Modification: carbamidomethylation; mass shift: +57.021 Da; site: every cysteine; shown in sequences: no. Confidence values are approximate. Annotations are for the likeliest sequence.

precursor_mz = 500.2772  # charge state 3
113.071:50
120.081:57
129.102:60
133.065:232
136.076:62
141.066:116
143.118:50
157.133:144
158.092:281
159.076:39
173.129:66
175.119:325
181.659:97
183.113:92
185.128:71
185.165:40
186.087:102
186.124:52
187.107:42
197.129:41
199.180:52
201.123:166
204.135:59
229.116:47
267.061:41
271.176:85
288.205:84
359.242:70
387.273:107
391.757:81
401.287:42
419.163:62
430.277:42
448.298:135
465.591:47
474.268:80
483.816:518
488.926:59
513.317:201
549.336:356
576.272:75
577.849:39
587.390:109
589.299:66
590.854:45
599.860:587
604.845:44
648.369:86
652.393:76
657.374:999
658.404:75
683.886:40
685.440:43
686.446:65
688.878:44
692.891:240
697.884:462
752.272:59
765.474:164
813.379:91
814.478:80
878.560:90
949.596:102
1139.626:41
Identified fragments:
175.12	y1 +R
513.32	y4 +PLQ
391.76	y6^2 +LR
448.30	y7^2 +I
483.82	y8^2 +A
549.34	y9^2 +M
599.86	y10^2 +T
657.37	y11^2 +D
692.89	y12^2 +A
186.09	b2 +NA
652.39	y5-NH3
765.47	y6-NH3
878.56	y7-NH3
949.60	y8-NH3
590.85	y10-H2O^2
648.37	y11-H2O^2
683.89	y12-H2O^2
813.38	b8-NH3
158.09	a2
419.16	int ADTM
Peptide: NADTMAILRPLQR
Est. probability: 98%
Lower-ranked matches: -
Modifications: none | Theoretical neutral mass: 1497.8086 Da | Precursor error: +0.8 ppm | From protein: Probable acyl-CoA dehydrogenase FadE1 (fadE1, P96808) | Protein's organism: Mycobacterium tuberculosis | Residues the ladder does not order: L8-R9, P10-Q12
Looks chimeric with: AIEAIAAALR (2+), giving b2 185.13, y2 288.21, y3 359.24, y4 430.28, y7 685.44, y8 814.48

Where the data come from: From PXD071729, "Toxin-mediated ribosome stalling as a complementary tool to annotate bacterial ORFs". The specimen is from Mycobacterium tuberculosis H37Rv. The protease used was trypsin. Mass spectrometer used: Orbitrap Eclipse.